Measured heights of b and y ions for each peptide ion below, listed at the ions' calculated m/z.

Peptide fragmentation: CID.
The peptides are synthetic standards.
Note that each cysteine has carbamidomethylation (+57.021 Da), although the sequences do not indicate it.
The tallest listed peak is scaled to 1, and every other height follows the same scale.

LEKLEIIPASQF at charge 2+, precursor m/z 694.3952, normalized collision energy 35
381.177:0.020 = y3
484.313:0.030 = b4
547.826:0.020 = b10^2+
549.267:0.930 = y5
611.856:0.070 = b11^2+
613.356:0.040 = b5
637.853:0.010 = y11^2+
662.351:0.210 = y6
726.440:0.190 = b6
775.435:0.020 = y7
839.524:1.000 = b7
904.477:0.010 = y8
936.576:0.010 = b8
1007.614:0.040 = b9
1017.562:0.020 = y9
1094.646:0.030 = b10
1145.656:0.020 = y10

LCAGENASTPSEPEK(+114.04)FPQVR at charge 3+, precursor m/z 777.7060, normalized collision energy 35
274.122:0.140 = b2
345.159:0.070 = b3
402.181:0.030 = b4
444.756:0.050 = y6^2+
499.299:0.430 = y4
509.277:0.020 = y7^2+
531.223:0.060 = b5
557.804:0.860 = y8^2+
622.325:0.050 = y9^2+
645.266:0.070 = b6
646.367:0.370 = y5
665.841:0.040 = y10^2+
714.367:0.830 = y11^2+
716.303:0.170 = b7
764.891:0.300 = y12^2+
803.335:0.030 = b8
808.407:0.420 = y13^2+
843.926:0.190 = y14^2+
888.505:0.110 = y6
900.947:0.300 = y15^2+
904.383:0.100 = b9
916.910:0.090 = b16^2+
965.436:0.140 = b17^2+
993.979:0.410 = y17^2+
1001.436:0.050 = b10
1017.548:0.040 = y7
1029.465:1.000 = b18^2+
1079.000:0.020 = b19^2+
1088.468:0.020 = b11
1109.513:0.040 = y19^2+
1114.600:0.280 = y8
1217.510:0.090 = b12
1243.643:0.020 = y9
1330.675:0.010 = y10
1427.728:0.130 = y11
1528.775:0.020 = y12

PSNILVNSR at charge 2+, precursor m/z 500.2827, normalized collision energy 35
175.119:0.010 = y1
185.092:0.070 = b2
262.151:0.040 = y2
299.135:0.230 = b3
376.194:0.260 = y3
412.219:0.360 = b4
451.756:0.030 = y8^2+
475.262:0.630 = y4
525.303:0.170 = b5
588.346:1.000 = y5
624.372:0.090 = b6
701.430:0.200 = y6
738.414:0.020 = b7
815.473:0.300 = y7
902.505:0.150 = y8

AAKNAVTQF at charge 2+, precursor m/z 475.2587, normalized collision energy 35
143.081:0.020 = b2
166.086:0.270 = y1
271.176:0.030 = b3
278.166:0.020 = b6^2+
294.145:0.180 = y2
328.690:0.030 = b7^2+
385.219:0.040 = b4
392.719:0.550 = b8^2+
395.193:0.960 = y3
404.222:0.120 = y7^2+
439.740:0.070 = y8^2+
456.257:0.160 = b5
494.261:0.100 = y4
555.325:1.000 = b6
565.298:0.020 = y5
656.373:0.280 = b7
679.341:0.110 = y6
784.431:0.450 = b8
807.436:0.140 = y7

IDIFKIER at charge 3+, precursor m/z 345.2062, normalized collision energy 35
175.119:0.040 = y1
209.126:0.020 = y3^2+
229.118:0.190 = b2
273.174:0.020 = y4^2+
304.162:0.020 = y2
309.186:0.010 = b5^2+
403.250:0.580 = y6^2+
417.246:0.050 = y3
460.764:1.000 = y7^2+
545.341:0.010 = y4

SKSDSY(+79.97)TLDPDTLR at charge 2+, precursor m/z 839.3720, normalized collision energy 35
389.251:0.120 = y3
418.193:0.050 = b4
425.155:0.010 = b7^2+
505.225:0.010 = b5
601.330:1.000 = y5
688.292:0.010 = y11^2+
716.357:0.110 = y6
731.809:0.020 = y12^2+
748.255:0.030 = b6
752.316:0.020 = b13^2+
795.856:0.050 = y13^2+
829.441:0.100 = y7
930.489:0.070 = y8
962.387:0.080 = b8
1077.414:0.770 = b9
1173.519:0.040 = y9
1174.466:0.020 = b10
1260.551:0.090 = y10
1289.493:0.050 = b11
1375.578:0.050 = y11
1462.610:0.120 = y12
1503.625:0.020 = b13

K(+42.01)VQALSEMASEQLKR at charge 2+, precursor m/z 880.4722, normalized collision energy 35
270.181:0.060 = b2
303.214:0.040 = y2
398.240:0.100 = b3
399.721:0.030 = b7^2+
416.298:0.040 = y3
469.277:0.140 = b4
544.357:0.120 = y4
546.279:0.020 = y9^2+
582.361:0.130 = b5
589.795:0.040 = y10^2+
608.798:0.070 = b11^2+
646.337:0.060 = y11^2+
669.393:0.020 = b6
672.827:0.030 = b12^2+
673.399:0.150 = y5
681.856:0.040 = y12^2+
729.369:0.020 = b13^2+
745.885:0.310 = y13^2+
760.431:0.340 = y6
793.416:0.020 = b14^2+
795.419:0.060 = y14^2+
798.436:0.090 = b7
831.468:0.310 = y7
929.476:0.040 = b8
962.509:0.290 = y8
1000.513:0.090 = b9
1087.545:0.030 = b10
1091.551:0.290 = y9
1178.583:1.000 = y10
1216.588:0.030 = b11
1291.667:0.280 = y11
1344.646:0.040 = b12
1362.705:0.310 = y12
1457.730:0.040 = b13
1490.763:0.180 = y13
1585.825:0.030 = b14

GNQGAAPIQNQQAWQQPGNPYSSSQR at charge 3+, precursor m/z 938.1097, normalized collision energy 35
390.210:0.020 = y3
412.698:0.020 = y7^2+
428.189:0.030 = b5
477.242:0.030 = y4
499.226:0.120 = b6
546.757:0.340 = y10^2+
564.274:0.090 = y5
610.786:0.110 = y11^2+
674.816:0.080 = y12^2+
709.363:0.080 = b8
727.337:0.020 = y6
767.855:0.210 = y13^2+
803.374:0.090 = y14^2+
824.390:0.400 = y7
837.421:0.050 = b9
867.403:0.080 = y15^2+
951.464:0.020 = b10
988.454:0.100 = y17^2+
995.454:0.100 = y9
1052.483:0.170 = y18^2+
1079.523:0.050 = b11
1092.507:0.540 = y10
1157.552:1.000 = y20^2+
1193.070:0.220 = y21^2+
1207.581:0.060 = b12
1220.565:0.110 = y11
1228.589:0.080 = y22^2+
1257.099:0.030 = y23^2+
1278.619:0.100 = b13
1321.129:0.010 = y24^2+
1348.624:0.020 = y12
1464.698:0.050 = b14
1592.756:0.040 = b15
1720.815:0.090 = b16

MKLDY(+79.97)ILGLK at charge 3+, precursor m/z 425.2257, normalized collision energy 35
130.575:0.050 = b2^2+
147.113:0.090 = y1
187.117:0.010 = b3^2+
215.655:0.130 = y4^2+
244.631:0.020 = b4^2+
260.197:0.060 = y2
272.197:0.050 = y5^2+
317.218:0.690 = y3
366.145:0.110 = b5^2+
373.227:0.040 = b3
393.712:0.070 = y6^2+
430.302:0.290 = y4
451.225:0.020 = y7^2+
479.229:0.090 = b7^2+
488.254:0.040 = b4
507.767:0.160 = y8^2+
543.386:0.070 = y5
564.282:0.030 = b9^2+
571.815:1.000 = y9^2+
731.283:0.300 = b5
786.416:0.030 = y6
844.367:0.340 = b6
1014.473:0.010 = b8